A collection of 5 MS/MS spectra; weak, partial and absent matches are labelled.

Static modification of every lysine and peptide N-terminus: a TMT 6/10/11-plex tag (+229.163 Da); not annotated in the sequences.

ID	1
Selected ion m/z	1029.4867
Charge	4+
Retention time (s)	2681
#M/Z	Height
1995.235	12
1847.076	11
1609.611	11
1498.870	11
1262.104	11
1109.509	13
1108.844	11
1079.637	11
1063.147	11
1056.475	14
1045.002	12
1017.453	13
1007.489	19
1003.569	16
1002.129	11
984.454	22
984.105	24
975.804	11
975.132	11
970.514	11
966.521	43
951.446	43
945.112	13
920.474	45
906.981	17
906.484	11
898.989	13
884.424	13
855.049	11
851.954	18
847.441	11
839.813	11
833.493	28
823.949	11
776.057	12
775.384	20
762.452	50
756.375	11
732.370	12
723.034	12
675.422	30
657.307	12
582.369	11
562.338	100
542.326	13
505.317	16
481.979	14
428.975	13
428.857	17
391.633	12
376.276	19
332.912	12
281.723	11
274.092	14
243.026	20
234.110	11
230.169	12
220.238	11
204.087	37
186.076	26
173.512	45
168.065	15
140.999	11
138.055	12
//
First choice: SSQGGSLPSEEKGHPQEESEESNVS(ph)M(ox)ASLGEK
Confidence: very weak
Other possibilities: SSQGGSLPSEEKGHPQEES(ph)EESNVSM(ox)ASLGEK (very weak); SSQGGSLPSEEKGHPQEESEES(ph)NVSM(ox)ASLGEK (very weak)
Peak annotations, taking the likeliest candidate:
- y3, 562.338
- y5, 762.452
- b14^2, 920.474
- y4, 675.422
- y6, 833.493
- y1, 376.276
- b13^2, 851.954
- y2, 505.317
- cleaved tag, 230.169

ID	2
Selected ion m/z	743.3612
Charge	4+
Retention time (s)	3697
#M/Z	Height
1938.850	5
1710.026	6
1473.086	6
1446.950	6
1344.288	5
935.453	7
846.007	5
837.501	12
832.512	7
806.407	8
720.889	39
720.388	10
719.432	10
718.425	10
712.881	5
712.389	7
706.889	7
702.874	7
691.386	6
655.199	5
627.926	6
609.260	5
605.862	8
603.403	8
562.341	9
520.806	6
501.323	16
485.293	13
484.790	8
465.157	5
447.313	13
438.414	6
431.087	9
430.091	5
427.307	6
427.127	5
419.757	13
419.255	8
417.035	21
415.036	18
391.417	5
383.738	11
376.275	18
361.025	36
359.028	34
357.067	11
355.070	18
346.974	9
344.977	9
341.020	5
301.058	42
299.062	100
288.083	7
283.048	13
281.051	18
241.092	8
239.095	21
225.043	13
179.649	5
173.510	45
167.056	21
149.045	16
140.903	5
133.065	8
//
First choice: GTLPPAALES(ph)SDSANTTIEDEDAK
Confidence: very weak
Other possibilities: GTLPPAALESS(ph)DSANTTIEDEDAK (very weak); GTLPPAALESSDS(ph)ANTTIEDEDAK (very weak); GTLPPAALESSDSANTT(ph)IEDEDAK (very weak)
Peak annotations, taking the likeliest candidate:
- y1, 376.275
- b3, 501.323
- y2, 447.313
- b7, 837.501
- y3, 562.341
- y5, 806.407
- y6, 935.453
- y4, 691.386

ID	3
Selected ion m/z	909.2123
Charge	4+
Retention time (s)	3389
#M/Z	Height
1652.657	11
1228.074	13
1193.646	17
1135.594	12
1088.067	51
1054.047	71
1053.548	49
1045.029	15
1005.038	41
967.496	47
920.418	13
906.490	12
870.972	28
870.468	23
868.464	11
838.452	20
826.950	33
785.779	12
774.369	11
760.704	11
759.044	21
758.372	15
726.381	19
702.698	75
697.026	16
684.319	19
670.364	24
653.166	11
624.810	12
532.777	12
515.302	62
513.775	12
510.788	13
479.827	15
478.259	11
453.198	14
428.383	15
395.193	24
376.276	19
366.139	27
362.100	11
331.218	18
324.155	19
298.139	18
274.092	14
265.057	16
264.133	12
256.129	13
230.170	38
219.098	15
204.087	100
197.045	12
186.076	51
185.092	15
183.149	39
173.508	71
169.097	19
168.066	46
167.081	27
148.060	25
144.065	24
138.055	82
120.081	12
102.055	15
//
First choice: TPSPPEEPSPLPS(ph)PTASPNHTLAPASPAPARPR
Confidence: moderate
Other possibilities: TPSPPEEPS(ph)PLPSPTASPNHTLAPASPAPARPR (very weak)
Peak annotations, taking the likeliest candidate:
- b3, 515.302
- y22-H3PO4^2, 1088.067
- b7, 967.496
- y20^2, 1005.038
- cleaved tag, 230.170
- y16^2, 826.950
- y17^2 13C, 870.972
- y20^3, 670.364
- y17^2, 870.468
- b6, 838.452
- internal PPE, 324.155
- b1, 331.218
- immonium E, 102.055
- y22^3, 758.372
- internal PPEE, 453.198
- internal ASP, 256.129

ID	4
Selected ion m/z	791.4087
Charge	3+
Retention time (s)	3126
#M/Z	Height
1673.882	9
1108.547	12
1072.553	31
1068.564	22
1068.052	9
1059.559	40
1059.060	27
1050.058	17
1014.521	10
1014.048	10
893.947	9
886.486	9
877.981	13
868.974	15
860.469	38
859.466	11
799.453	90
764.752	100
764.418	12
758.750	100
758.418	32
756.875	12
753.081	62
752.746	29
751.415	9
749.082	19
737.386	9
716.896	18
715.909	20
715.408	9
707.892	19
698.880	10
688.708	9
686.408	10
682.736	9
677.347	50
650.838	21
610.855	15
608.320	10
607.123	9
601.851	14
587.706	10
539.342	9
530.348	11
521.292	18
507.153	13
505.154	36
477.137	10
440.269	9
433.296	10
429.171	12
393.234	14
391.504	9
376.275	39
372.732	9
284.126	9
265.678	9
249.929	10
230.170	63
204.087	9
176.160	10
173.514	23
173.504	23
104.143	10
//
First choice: YQSS(ph)PAKPDSSFYK
Confidence: very strong
Other possibilities: -
Calculated monoisotopic mass: 2371.2070 Da
Peak annotations:
- parent-H3PO4^3, 758.750
- y10^2, 799.453
- cleaved tag, 230.170
- b4-H3PO4, 677.347
- y1, 376.275
- y5, 860.469
- y7, 1072.553
- b7^2, 650.838
- b9-H3PO4^2, 707.892
- b2, 521.292
- b7-H3PO4^2, 601.851
- b1, 393.234
- b9^2, 756.875
- y3, 686.408
- b3, 608.320
- y8^2, 715.408
- y2, 539.342

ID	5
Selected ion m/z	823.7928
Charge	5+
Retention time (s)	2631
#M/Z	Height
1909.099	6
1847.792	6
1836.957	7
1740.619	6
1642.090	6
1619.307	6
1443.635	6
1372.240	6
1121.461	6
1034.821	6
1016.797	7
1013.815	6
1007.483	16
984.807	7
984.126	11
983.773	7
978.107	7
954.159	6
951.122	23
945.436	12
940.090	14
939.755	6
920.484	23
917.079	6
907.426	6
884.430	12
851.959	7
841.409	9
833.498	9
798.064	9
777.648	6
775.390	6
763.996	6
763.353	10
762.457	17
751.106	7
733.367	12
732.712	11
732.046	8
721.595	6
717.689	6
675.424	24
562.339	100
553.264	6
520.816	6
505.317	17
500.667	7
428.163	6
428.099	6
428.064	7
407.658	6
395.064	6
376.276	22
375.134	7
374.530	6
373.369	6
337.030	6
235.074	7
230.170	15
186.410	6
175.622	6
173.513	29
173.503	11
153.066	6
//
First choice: SSQGGSLPSEEKGHPQEESEESNVS(ph)M(ox)ASLGEK
Confidence: very weak
Other possibilities: SSQGGSLPSEEKGHPQEESEES(ph)NVSM(ox)ASLGEK (very weak); SSQGGSLPSEEKGHPQEES(ph)EESNVSM(ox)ASLGEK (very weak)
Peak annotations, taking the likeliest candidate:
- y3, 562.339
- y4, 675.424
- b14^2, 920.484
- y1, 376.276
- y2, 505.317
- y5, 762.457
- cleaved tag, 230.170
- b6, 733.367
- y6, 833.498
- b17^3, 732.046
- b13^2, 851.959

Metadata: Organism of origin: Homo sapiens. Enzyme: trypsin. Instrument and fragmentation method: LTQ Orbitrap, HCD.